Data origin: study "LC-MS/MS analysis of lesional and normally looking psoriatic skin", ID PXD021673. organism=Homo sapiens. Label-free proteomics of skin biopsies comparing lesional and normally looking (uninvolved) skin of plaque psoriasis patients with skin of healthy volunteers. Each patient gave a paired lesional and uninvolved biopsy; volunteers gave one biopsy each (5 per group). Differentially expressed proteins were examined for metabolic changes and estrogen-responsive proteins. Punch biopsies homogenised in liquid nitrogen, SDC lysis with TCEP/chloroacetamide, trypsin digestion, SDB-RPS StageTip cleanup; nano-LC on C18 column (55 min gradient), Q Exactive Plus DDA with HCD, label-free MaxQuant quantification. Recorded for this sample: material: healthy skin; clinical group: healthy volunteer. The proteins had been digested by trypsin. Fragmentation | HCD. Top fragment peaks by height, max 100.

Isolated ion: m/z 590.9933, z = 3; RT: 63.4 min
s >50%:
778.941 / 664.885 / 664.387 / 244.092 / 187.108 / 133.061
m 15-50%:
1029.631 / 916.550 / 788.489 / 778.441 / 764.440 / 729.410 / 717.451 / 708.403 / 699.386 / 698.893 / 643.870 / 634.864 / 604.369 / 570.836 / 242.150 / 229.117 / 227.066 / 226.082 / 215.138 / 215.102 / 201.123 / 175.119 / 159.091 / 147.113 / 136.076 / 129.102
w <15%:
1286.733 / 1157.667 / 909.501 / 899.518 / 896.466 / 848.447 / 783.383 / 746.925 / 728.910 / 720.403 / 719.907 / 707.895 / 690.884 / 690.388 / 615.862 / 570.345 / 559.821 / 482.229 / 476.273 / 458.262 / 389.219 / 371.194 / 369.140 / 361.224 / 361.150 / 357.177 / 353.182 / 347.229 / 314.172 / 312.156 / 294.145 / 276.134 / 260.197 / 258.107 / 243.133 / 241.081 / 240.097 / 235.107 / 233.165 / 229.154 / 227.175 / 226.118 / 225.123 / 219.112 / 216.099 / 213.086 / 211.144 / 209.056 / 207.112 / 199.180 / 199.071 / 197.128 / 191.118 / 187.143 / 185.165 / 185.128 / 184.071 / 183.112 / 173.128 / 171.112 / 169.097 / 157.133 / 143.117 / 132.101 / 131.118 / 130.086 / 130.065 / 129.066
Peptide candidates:
1. DQLQEQLQALKESLK (0.99)
Mods: none | Formula: C76H131N21O27 | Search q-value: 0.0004 | Protein: Nuclear mitotic apparatus protein 1 (NUMA1, Q14980) | Protein positions: 698-712 | Measured neutral mass: 1769.958 Da
Peak assignments: 147.113 [y1], 260.197 [y2], 347.229 [y3], 476.273 [y4], 604.369 [y5], 717.451 [y6], 788.489 [y7], 916.550 [y8], 1029.631 [y9], 1286.733 [y11], 643.870 [y11(2+)], 707.895 [y12(2+)], 764.440 [y13(2+)], 244.092 [b2], 357.177 [b3], 129.102 [y1-H2O], 130.086 [y1-NH3], 458.262 [y4-H2O], 899.518 [y8-NH3], 570.345 [y10-H2O(2+)], 570.836 [y10-NH3(2+)], 634.864 [y11-H2O(2+)], 698.893 [y12-H2O(2+)], 699.386 [y12-NH3(2+)], 226.082 [b2-H2O], 227.066 [b2-NH3], 216.099 [a2], 353.182 [internal LQE-H2O], 371.194 [internal LQE], 708.403 [y12(2+)+i]